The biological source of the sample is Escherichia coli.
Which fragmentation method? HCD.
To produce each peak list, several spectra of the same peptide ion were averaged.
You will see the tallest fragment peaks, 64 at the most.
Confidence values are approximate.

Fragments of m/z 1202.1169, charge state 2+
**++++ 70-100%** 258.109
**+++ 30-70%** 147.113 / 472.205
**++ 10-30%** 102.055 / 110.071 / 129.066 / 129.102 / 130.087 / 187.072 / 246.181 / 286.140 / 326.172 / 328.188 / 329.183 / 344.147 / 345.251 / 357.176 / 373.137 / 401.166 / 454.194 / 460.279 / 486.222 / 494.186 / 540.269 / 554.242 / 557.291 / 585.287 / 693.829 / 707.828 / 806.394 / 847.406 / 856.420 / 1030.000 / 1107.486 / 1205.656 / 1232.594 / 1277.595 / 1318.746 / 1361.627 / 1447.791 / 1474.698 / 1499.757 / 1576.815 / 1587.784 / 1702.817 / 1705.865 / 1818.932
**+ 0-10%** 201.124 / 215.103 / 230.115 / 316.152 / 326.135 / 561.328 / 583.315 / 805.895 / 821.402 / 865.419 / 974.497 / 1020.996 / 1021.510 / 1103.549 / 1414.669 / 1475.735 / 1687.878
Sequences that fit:
- AGEVDLLEEELGHLTTLTDVVK and a sodium ion in place of a proton (+21.982 Da), position not fixed by the fragments, probability 99%
Source protein: Chemotaxis protein CheA (cheA, P07363); Protein positions: 169-190; Protein's organism: Escherichia coli
Ions assigned: 147.113 (y1 +K), 246.181 (y2 +V), 345.251 (y3 +V), 583.315 (y5 +TD(na)), 1205.656 (y11), 1318.746 (y12 +L), 1447.791 (y13 +E), 1576.815 (y14 +E), 1705.865 (y15 +E), 1818.932 (y16 +L), 129.066 (b2 +AG), 258.109 (b3 +E), 357.176 (b4 +V), 472.205 (b5 +D), 585.287 (b6 +L), 1030.000 (b19++), 129.102 (y1-H2O), 130.087 (y1-NH3), 1687.878 (y15-H2O), 454.194 (b5-H2O), 1020.996 (b19-H2O++), 230.115 (a3), 329.183 (a4), 557.291 (a6), 187.072 (internal-GE), 215.103 (internal-VD), 286.140 (internal-GEV), 326.135 (internal-EVD-H2O), 328.188 (internal-VDL), 344.147 (internal-EVD), 401.166 (internal-GEVD), 102.055 (Imm-E), 110.071 (Imm-H), 1021.510 (b19-H2O++ isotope)